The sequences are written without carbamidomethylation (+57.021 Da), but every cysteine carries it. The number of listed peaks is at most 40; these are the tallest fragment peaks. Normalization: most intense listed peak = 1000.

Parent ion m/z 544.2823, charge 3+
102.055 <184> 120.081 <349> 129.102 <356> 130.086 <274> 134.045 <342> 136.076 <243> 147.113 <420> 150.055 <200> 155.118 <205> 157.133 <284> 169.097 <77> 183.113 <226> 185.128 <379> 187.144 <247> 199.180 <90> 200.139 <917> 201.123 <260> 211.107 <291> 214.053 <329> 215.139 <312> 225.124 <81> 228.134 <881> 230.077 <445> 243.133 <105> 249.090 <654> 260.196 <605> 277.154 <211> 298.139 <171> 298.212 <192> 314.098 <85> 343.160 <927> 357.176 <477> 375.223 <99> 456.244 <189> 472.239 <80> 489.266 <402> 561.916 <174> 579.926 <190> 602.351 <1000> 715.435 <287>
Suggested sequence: NLELNDDTILNDIK at M+1 (90%)
PTMs: none | Bond coverage: 8 of 13 | Source protein: Tetratricopeptide repeat protein 27 (TTC27, Q6P3X3) | Position in protein: 314-327 | Taxon: Homo sapiens | Residues whose order the peaks leave open: N1-L2, L4-T8
Peak assignments: 102.055 = immonium E, 129.102 = y1-H2O, 130.086 = y1-NH3, 147.113 = y1, 187.144 = internal TI-CO, 200.139 = a2, 211.107 = b2-NH3, 215.139 = internal TI, 225.124 = internal LE-H2O, 228.134 = b2, 230.077 = internal ND, 243.133 = internal LE, 260.196 = y2, 343.160 = internal LND, 357.176 = b3, 375.223 = y3, 456.244 = internal ILND, 472.239 = y4-NH3, 489.266 = y4, 602.351 = y5, 715.435 = y6

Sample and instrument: The sample originates from Homo sapiens. Recorded for this sample: material: T lymphocyte nuclei; extract: TiO2 phosphopeptide enrichment; silac mix: resting vs IL-2 stimulated 5 min. Protease used: trypsin. Precursors were fragmented using HCD.